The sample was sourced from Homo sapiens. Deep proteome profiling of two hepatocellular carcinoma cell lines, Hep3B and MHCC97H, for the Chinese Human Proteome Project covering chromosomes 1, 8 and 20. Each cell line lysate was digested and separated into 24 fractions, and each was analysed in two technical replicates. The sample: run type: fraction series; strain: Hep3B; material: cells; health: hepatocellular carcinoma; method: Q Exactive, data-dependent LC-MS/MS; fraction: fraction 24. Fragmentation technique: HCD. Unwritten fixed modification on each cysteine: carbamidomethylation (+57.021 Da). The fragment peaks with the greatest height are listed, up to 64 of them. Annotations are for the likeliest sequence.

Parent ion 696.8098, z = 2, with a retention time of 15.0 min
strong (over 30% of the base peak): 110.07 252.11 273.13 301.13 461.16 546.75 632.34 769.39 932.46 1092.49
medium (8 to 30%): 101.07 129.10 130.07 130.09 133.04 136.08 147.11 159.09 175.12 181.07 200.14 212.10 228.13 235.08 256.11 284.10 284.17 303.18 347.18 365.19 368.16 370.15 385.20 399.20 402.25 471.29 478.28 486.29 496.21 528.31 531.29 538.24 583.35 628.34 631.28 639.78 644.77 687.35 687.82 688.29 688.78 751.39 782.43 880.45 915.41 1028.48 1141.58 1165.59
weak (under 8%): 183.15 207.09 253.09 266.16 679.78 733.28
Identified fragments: 175.12: y1 +R, 303.18: y2 +Q, 402.25: y3 +V, 531.29: y4 +E, 632.34: y5 +T, 769.39: y6 +H, 385.20: y6^2, 932.46: y7 +Y, 1092.49: y8 +C, 546.75: y8^2, 639.78: y9^2 +W, 301.13: b2 +NW, 461.16: b3 +C, 751.39: y6-18, 631.28: y9-17^2, 284.10: b2-17, 273.13: a2, 688.29: parent-17^2, 200.14: int VQ-28, 228.13: int VQ, 368.16: int HTE, 101.07: imm Q, 110.07: imm H, 133.04: imm C(cam), 136.08: imm Y, 159.09: imm W
Likeliest peptide: NWCYHTEVQR [confident, 99%]
Elemental formula: C60H85N19O18S | Calculated monoisotopic mass: 1391.6041 Da | Source protein: Choline dehydrogenase, mitochondrial (CHDH, Q8NE62) | Protein positions: 104-113 | Protein's organism: Homo sapiens | Order not fixed by the main ion series: none